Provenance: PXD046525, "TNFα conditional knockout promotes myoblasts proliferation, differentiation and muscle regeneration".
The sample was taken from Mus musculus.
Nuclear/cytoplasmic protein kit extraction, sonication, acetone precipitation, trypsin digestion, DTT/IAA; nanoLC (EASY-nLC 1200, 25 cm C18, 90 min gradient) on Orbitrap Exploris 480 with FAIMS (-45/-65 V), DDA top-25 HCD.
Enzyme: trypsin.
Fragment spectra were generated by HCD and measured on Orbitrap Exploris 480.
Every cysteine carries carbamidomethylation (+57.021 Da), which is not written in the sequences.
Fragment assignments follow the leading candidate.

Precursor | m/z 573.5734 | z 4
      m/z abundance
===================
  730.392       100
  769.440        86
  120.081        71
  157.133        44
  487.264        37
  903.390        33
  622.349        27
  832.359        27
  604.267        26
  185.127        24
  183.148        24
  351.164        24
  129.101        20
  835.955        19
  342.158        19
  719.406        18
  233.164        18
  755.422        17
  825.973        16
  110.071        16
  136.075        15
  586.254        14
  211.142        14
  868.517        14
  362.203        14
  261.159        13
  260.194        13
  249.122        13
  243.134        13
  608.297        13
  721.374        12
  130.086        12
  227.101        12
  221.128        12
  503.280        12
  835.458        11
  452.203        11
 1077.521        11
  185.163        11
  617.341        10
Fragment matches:
  755.422 y6
  868.517 y7
  503.280 y8++
  617.341 y10++
  730.392 y12++
  487.264 y12+++
  835.458 y14++
  261.159 b2
  362.203 b3
  622.349 b5
  719.406 b6
  129.101 y1-H2O
  130.086 y1-NH3
  721.374 y12-H2O++
  233.164 a2
  183.148 int. LP-CO
  211.142 int. LP
  221.128 int. FT-CO
  227.101 int. PE
  243.134 int. EI
  249.122 int. FT
  110.071 imm(H)
  120.081 imm(F)
  835.955 y14++ isotope
Best hit: LFTFLPLPEIDHIMQLHVK
Estimated confidence: 99%
Other possibilities: none in contention
Modifications: none; Elemental formula: C110H171N25O26S; Error: +4.2 ppm; Backbone bonds with an ion: 9 of 18; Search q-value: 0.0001; Protein match: Tyrosine--tRNA ligase, mitochondrial (Yars2, Q8BYL4); Location: 315-333; Observed mass: 2290.264 Da; Order not fixed by the main ion series: L1-F2, F4-L5, P8-E9, I10-D11, M14-K19